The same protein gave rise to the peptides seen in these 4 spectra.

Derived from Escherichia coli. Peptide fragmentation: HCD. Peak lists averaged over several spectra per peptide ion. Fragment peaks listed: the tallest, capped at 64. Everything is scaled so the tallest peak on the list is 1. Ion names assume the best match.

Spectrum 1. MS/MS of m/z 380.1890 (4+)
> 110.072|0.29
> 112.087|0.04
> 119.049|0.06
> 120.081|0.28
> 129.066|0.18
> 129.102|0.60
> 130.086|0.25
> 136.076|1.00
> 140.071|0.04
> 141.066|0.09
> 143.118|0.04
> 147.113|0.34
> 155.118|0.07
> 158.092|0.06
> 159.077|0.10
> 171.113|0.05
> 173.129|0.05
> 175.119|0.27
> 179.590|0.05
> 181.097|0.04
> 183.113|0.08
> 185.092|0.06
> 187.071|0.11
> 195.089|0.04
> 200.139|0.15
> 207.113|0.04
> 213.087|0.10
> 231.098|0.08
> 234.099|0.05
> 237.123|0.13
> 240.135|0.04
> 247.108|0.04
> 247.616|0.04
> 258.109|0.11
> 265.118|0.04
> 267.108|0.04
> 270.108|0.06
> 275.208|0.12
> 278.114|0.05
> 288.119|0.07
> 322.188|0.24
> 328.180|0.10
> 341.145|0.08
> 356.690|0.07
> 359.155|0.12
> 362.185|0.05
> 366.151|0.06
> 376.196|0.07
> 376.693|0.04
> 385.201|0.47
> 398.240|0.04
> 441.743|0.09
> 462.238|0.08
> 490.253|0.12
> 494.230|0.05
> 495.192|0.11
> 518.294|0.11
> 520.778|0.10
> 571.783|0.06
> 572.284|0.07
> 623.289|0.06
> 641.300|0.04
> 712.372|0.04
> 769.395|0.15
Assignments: 147.11: y1+ +K, 275.21: y2+ +K, 518.29: y4+ +NE, 328.18: y5++ +H, 712.37: y6+ +G, 356.69: y6++, 769.40: y7+ +G, 385.20: y7++, 441.74: y8++ +I, 129.07: b2+ +AG, 258.11: b3+ +E, 359.16: b4+ +T, 129.10: y1-H2O+, 130.09: y1-NH3+, 376.20: y7-H2O++, 490.25: y9-NH3++, 571.78: y10-NH3++, 341.15: b4-H2O+, 143.12: internal IG-CO, 159.08: internal GE-CO, 171.11: internal IG, 187.07: internal GE, 195.09: internal GH, 213.09: internal ET-H2O, 231.10: internal ET, 237.12: internal TY-CO, 247.11: internal TY-H2O, 265.12: internal TY, 270.11: internal GET-H2O, 278.11: internal YN, 288.12: internal GET, 366.15: internal GGHN, 110.07: H immonium, 136.08: Y immonium, 376.69: y7-H2O++ M+1, 572.28: y10-NH3++ M+1
First choice: AGETYNIGGHNEKK, probability 99%

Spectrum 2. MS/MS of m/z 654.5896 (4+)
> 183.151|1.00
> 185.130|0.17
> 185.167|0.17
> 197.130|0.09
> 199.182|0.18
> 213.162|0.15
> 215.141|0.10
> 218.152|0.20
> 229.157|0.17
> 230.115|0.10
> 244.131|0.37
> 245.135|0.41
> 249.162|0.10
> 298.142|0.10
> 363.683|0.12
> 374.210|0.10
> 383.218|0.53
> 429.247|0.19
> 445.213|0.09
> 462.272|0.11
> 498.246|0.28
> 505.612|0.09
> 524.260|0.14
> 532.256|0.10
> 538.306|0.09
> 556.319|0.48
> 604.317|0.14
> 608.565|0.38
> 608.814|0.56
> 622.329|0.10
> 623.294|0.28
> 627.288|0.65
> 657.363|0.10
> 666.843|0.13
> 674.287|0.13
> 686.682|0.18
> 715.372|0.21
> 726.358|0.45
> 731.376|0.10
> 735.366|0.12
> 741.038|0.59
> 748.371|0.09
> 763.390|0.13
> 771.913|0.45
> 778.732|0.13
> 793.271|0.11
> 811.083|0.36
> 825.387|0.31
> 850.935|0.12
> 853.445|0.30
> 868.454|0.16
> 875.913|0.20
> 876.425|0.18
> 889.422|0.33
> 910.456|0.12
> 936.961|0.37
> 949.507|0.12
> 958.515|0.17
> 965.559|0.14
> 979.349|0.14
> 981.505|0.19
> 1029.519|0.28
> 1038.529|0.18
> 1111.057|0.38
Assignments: 383.22: y3+ +HAR, 498.25: y4+ +D, 627.29: y5+ +E, 726.36: y6+ +V, 363.68: y6++, 889.42: y7+ +Y, 445.21: y7++, 850.94: y13++, 936.96: y15++ +GD, 1029.52: y17++ +GK, 686.68: y17+++, 1111.06: y18++ +Y, 741.04: y18+++, 778.73: y19+++ +I, 811.08: y20+++ +P, 608.57: y20++++, 185.13: b2+ +AL, 374.21: internal PIY, 462.27: internal IYGK, 608.81: y20++++ M+1
First choice: ALPIYGKGDQIRDWLYVEDHAR, probability 99%

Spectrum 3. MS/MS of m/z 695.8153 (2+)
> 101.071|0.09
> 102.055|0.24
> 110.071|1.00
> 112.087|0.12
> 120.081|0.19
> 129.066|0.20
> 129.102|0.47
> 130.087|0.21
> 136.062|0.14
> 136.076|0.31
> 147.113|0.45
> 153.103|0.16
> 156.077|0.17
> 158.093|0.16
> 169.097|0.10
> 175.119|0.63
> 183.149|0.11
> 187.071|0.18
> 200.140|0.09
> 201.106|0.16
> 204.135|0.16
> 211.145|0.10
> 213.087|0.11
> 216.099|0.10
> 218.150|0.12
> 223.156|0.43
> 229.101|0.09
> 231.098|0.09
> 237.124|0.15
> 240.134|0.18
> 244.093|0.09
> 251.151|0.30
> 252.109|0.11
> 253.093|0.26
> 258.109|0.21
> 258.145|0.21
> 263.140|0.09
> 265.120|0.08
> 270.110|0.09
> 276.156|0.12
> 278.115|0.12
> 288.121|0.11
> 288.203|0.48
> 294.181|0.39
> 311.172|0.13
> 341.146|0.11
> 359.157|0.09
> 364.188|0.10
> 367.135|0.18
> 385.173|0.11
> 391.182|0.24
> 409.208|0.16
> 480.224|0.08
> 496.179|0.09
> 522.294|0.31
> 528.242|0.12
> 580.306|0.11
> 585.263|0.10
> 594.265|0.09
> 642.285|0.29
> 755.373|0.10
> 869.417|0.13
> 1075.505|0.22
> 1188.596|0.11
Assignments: 147.11: y1+ +K, 276.16: y2+ +E, 391.18: y3+ +N[+0.9840], 528.24: y4+ +H, 585.26: y5+ +G, 642.29: y6+ +G, 755.37: y7+ +I, 869.42: y8+ +N, 129.07: b2+ +AG, 258.11: b3+ +E, 359.16: b4+ +T, 129.10: y1-H2O+, 130.09: y1-NH3+, 258.15: y2-H2O+, 341.15: b4-H2O+, 101.07: a2+, 252.11: internal GGH, 270.11: internal GET-H2O, 288.12: internal GET, 367.14: internal GGHN[+0.9840], 102.06: E immonium, 110.07: H immonium, 136.08: Y immonium
First choice: AGETYNIGGHN[+0.9840]EK, probability 99%

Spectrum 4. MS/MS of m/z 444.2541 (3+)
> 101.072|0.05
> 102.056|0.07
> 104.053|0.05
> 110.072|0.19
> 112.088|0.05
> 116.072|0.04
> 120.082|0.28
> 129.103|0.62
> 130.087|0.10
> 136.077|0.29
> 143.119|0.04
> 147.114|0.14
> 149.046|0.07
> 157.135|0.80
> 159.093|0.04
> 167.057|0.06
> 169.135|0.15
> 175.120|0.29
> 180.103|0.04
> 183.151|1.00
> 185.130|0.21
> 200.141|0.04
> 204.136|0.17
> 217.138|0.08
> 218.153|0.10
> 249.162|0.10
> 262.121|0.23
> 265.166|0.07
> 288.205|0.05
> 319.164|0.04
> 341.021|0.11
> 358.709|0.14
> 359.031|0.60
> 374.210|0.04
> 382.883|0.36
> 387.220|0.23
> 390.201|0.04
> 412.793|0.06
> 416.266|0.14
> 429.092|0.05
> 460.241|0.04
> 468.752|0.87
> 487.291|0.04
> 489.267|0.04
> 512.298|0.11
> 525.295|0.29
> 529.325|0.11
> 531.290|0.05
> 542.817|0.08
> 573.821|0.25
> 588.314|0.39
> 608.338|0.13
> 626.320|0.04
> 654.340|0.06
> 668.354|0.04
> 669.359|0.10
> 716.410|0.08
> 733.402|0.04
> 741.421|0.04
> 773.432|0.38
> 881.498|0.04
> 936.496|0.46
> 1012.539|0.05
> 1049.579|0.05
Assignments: 175.12: y1+ +R, 288.21: y2+ +I, 416.27: y3+ +Q, 531.29: y4+ +D, 588.31: y5+ +G, 716.41: y6+ +K, 358.71: y6++, 773.43: y7+ +G, 387.22: y7++, 936.50: y8+ +Y, 468.75: y8++, 1049.58: y9+ +I, 525.30: y9++, 573.82: y10++ +P, 382.88: y10+++, 185.13: b2+ +AL, 460.24: y8-NH3++, 157.14: a2+, 374.21: internal PIY, 487.29: internal LPIY, 101.07: Q immonium, 112.09: R-NH3 immonium, 136.08: Y immonium
First choice: ALPIYGKGDQIR, probability 99%

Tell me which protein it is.
dTDP-glucose 4,6-dehydratase 1 (rfbB, P37759).

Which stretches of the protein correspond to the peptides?
ALPIYGKGDQIR (220-231), ALPIYGKGDQIRDWLYVEDHAR (220-241), AGETYNIGGHNEK (252-264), AGETYNIGGHNEKK (252-265).

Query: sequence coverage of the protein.
36 of 361 residues covered (10%).